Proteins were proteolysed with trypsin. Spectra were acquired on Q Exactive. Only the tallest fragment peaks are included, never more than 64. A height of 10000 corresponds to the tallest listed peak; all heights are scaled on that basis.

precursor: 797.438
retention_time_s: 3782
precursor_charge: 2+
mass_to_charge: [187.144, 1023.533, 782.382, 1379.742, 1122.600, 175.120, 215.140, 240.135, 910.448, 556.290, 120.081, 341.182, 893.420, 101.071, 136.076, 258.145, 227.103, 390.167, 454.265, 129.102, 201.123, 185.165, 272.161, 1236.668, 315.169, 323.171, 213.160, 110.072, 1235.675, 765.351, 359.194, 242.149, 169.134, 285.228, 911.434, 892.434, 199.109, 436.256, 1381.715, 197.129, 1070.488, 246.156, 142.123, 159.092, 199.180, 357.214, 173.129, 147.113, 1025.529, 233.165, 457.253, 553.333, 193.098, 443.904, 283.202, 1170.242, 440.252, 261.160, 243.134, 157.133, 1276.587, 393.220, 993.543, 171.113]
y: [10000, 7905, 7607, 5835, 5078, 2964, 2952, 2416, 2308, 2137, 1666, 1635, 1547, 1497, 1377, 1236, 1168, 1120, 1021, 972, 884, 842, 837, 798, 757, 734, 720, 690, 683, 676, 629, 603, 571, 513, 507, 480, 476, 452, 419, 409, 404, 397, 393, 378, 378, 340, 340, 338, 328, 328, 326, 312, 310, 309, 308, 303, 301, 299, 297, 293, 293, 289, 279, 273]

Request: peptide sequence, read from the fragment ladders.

The neutral mass of the precursor (m/z 797.438, 2+) is 1592.861 Da.

We read the y series from the C-terminus, starting from water plus a proton (19.018):
y1 175.120: +156.102 = R
y2 246.156: +71.036 = A
y3 393.220: +147.064 = F
y4 556.290: +163.070 = Y
y6 782.382: +226.092 = maybe E + P; order not shown
y7 910.448: +128.066 = Q
y8 1023.533: +113.085 = L/I
y9 1122.600: +99.067 = V
y10 1235.675: +113.075 = L/I
y12 1379.742: +144.067 = maybe G + S; order not shown
From the end of the y ladder to the whole peptide (MH+): 214.13 = maybe L/I + T; order not shown

Series: b; read from: N-terminus; start: a proton (1.007):
b2 215.140: +214.133 = maybe L/I + T; order not shown
b3 272.161: +57.021 = G
b4 359.194: +87.033 = S

Sequence with mass gaps: {214.133}GSLVLQ{226.092}YFAR. L stands for leucine or isoleucine, which have the same mass.

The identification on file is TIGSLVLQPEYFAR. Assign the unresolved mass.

214.133 = TI (calculated 214.132)
226.092 = PE (calculated 226.095)
Its calculated mass is 1592.856 Da, and the precursor gives 1592.861.

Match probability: 0.99
Peak assignments: 187.144 (a2), 1023.533 (y8), 782.382 (y6), 1379.742 (y12), 1122.600 (y9), 175.120 (y1), 215.140 (b2), 240.135 (int(IGS-H2O)), 910.448 (y7), 556.290 (y4), 120.081 (F immonium), 341.182 (b4-H2O), 893.420 (y7-NH3), 101.071 (Q immonium), 136.076 (Y immonium), 258.145 (int(IGS)), 227.103 (int(PE)), 390.167 (int(PEY)), 454.265 (b5-H2O), 201.123 (int(SL)), 185.165 (int(LV-CO)), 272.161 (b3), 1236.668 (y10 isotope), 213.160 (int(LV)), 1235.675 (y10), 765.351 (y6-NH3), 359.194 (b4), 242.149 (int(LQ)), 892.434 (y7-H2O), 199.109 (int(PE-CO)), 197.129 (b2-H2O), 246.156 (y2), 357.214 (int(GSLV)), 173.129 (int(SL-CO)), 553.333 (b6-H2O), 393.220 (y3), 171.113 (int(IG))